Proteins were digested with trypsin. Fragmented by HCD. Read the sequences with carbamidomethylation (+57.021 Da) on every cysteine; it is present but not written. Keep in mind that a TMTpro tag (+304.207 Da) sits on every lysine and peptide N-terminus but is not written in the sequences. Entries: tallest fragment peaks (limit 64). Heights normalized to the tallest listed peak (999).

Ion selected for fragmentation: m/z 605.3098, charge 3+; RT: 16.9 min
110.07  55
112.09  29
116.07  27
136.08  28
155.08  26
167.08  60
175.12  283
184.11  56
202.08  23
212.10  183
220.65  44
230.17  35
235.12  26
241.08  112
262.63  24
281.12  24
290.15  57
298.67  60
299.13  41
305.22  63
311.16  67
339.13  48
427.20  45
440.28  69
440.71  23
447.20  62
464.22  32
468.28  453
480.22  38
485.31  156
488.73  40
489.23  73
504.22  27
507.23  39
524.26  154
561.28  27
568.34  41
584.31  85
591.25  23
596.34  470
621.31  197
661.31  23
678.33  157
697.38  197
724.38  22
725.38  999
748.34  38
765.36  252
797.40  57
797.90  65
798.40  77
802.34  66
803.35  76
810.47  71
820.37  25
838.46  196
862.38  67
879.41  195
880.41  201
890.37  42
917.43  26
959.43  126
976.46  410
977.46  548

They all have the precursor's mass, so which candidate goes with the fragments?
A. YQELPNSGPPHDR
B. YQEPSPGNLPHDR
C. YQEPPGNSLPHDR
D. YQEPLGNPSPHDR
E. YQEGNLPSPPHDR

A

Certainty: 0.99
Interpreted peaks: 175.12 [y1] | 290.15 [y2] | 427.20 [y3] | 524.26 [y4] | 262.63 [y4^2] | 621.31 [y5] | 311.16 [y5^2] | 678.33 [y6] | 765.36 [y7] | 879.41 [y8] | 976.46 [y9] | 488.73 [y9^2] | 468.28 [b1] | 596.34 [b2] | 725.38 [b3] | 838.46 [b4] | 507.23 [y4-NH3] | 661.31 [y6-NH3] | 748.34 [y7-NH3] | 862.38 [y8-NH3] | 959.43 [y9-NH3] | 480.22 [y9-NH3^2] | 440.28 [a1] | 568.34 [a2] | 697.38 [a3] | 810.47 [a4] | 155.08 [GP internal] | 184.11 [PN-CO internal] | 202.08 [NS internal] | 212.10 [PN internal] | 235.12 [PH internal] | 281.12 [PNS-H2O internal] | 299.13 [PNS internal] | 447.20 [PPHD internal] | 110.07 [immonium H] | 112.09 [immonium R-NH3] | 136.08 [immonium Y] | 305.22 [tag ion] | 880.41 [y8+i]